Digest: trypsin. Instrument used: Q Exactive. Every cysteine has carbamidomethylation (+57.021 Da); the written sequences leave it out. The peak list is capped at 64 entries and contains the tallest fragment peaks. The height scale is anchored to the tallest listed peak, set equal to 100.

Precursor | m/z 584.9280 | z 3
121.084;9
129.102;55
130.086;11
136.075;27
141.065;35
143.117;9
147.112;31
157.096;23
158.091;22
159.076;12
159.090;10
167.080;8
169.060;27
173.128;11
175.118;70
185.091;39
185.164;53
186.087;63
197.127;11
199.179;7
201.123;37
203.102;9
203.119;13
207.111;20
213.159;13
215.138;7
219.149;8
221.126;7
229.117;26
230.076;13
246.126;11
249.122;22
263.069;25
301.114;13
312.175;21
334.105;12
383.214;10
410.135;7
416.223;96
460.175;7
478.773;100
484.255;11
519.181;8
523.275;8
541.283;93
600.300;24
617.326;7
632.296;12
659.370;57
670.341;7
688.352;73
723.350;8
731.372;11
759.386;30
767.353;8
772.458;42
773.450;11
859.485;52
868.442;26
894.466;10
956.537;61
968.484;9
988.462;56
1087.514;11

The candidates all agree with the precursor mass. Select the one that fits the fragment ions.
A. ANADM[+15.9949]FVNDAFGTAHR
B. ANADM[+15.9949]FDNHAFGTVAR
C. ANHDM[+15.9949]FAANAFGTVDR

Candidate A, ANADM[+15.9949]FVNDAFGTAHR.

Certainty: 0.99
Explained peaks: y5 (541.283) | y6 (688.352) | y1 (175.118) | b2 (186.087) | y9 (988.462) | y7 (759.386) | b2-NH3 (169.060) | a2 (158.091) | y2 (312.175) | int. NAD (301.114) | int. ADM[+15.9949] (334.105) | y10 (1087.514) | y4 (484.255) | y3 (383.214) | b5 (519.181) | y5-H2O (523.275) | y6-H2O (670.341) | int. DM[+15.9949]F (410.135)